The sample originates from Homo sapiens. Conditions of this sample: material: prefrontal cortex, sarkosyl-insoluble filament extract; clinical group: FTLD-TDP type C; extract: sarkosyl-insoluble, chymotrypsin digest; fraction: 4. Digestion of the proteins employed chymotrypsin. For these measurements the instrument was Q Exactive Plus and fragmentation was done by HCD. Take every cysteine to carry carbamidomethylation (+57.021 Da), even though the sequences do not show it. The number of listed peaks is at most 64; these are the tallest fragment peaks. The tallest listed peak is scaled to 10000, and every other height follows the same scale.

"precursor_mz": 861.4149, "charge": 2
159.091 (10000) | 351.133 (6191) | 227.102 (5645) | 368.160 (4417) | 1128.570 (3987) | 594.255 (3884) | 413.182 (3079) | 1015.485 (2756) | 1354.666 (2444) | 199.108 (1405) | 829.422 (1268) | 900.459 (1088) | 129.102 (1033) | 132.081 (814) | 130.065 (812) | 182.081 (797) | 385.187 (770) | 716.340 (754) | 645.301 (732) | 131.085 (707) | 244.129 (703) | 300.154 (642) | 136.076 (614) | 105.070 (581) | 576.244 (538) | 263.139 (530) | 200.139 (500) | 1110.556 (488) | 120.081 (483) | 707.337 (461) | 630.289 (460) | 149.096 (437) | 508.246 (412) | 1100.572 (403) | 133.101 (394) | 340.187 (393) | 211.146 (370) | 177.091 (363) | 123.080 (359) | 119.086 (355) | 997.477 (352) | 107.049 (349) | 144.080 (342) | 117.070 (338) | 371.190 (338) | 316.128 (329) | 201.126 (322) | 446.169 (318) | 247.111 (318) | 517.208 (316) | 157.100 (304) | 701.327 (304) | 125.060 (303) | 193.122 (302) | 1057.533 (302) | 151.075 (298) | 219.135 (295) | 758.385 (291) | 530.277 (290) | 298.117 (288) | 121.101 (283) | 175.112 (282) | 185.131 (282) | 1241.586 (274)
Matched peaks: 182.081 [y1+ +Y], 368.160 [y2+ +W], 594.255 [y4+ +PE], 707.337 [y5+ +L], 200.139 [b2+ +AK], 530.277 [b5+ +AMQ], 645.301 [b6+ +D], 716.340 [b7+ +A], 829.422 [b8+ +L], 900.459 [b9+ +A], 1015.485 [b10+ +D], 508.246 [b10++], 1128.570 [b11+ +L], 1354.666 [b13+ +PE], 576.244 [y4-H2O+], 385.187 [b4-NH3+], 997.477 [b10-H2O+], 1110.556 [b11-H2O+], 1100.572 [a11+], 199.108 [int PE-CO], 211.146 [int LP], 227.102 [int PE], 298.117 [int EW-H2O], 300.154 [int DAL], 316.128 [int EW], 340.187 [int LPE], 371.190 [int DALA], 413.182 [int PEW], 446.169 [int AMQD], 136.076 [imm. Y], 159.091 [imm. W]
Best hit: AKAMQDALADLPEWY
Confidence: firm
Molecular formula: C78H116N18O24S
Monoisotopic mass: 1720.8131 Da
Precursor mass error: +1.3 ppm
Cleavages seen: 10 of 14
Protein match: Leucine--tRNA ligase, mitochondrial (LARS2, Q15031)
Residues: 249-263
Neutral mass: 1720.815 Da
Stretches of unproven order: A1-K2, A3-Q5, P12-E13